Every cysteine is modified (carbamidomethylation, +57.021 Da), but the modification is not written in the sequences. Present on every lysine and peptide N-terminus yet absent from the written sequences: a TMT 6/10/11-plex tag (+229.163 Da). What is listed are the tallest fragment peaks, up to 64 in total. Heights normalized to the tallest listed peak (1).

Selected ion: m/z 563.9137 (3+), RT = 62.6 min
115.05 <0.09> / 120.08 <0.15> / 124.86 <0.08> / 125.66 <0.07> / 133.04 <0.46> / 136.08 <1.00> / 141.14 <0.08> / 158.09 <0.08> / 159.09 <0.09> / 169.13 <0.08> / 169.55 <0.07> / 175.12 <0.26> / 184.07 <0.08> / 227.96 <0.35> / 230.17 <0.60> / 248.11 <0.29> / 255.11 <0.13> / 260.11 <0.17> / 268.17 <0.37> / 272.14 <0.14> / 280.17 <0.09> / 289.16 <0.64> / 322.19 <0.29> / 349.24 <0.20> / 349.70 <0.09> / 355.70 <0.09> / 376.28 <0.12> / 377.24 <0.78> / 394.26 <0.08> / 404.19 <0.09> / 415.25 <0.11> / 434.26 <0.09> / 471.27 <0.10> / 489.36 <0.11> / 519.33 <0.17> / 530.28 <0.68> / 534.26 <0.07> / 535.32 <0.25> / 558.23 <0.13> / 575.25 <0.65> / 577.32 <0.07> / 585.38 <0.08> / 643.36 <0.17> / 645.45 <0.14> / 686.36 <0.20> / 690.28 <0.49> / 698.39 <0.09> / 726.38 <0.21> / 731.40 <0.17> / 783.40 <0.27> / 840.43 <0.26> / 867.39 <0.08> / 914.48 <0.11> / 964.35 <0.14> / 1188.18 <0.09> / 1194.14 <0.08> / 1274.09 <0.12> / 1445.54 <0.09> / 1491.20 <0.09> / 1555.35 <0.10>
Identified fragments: 115.05: GG internal, 120.08: imm F, 133.04: imm C(cam), 136.08: imm Y, 158.09: y1-NH3, 159.09: imm W, 175.12: y1, 230.17: cleaved tag, 272.14: y2-NH3, 289.16: y2, 349.24: a1, 377.24: b1, 404.19: y3, 535.32: a2, 558.23: y5-NH3, 575.25: y5, 690.28: y6, 698.39: a3, 726.38: b3, 783.40: b4, 840.43: b5, 964.35: y9
Proposed peptide: FWYGGCDGNDNR, high, 99%
Elemental formula: C70[13C]4H101N20[15N]O23S
Calculated mass: 1688.7204 Da
Intensity explained: 56%
Bond coverage: 9 of 11
Source protein: Papilin (Ppn, Q868Z9)
Taxon: Drosophila melanogaster

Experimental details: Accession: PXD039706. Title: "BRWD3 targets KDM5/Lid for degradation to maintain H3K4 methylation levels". The origin of the sample is Drosophila melanogaster. Experimental condition: material: embryos; time: 18-24 h after egg laying; extract: anti-HA immunoprecipitation; mixed conditions: BRWD3-HA IP and Oregon-R control IP, 3 replicates each. The proteins underwent trypsin digestion. MS instrument: Orbitrap Fusion | fragmentation: HCD.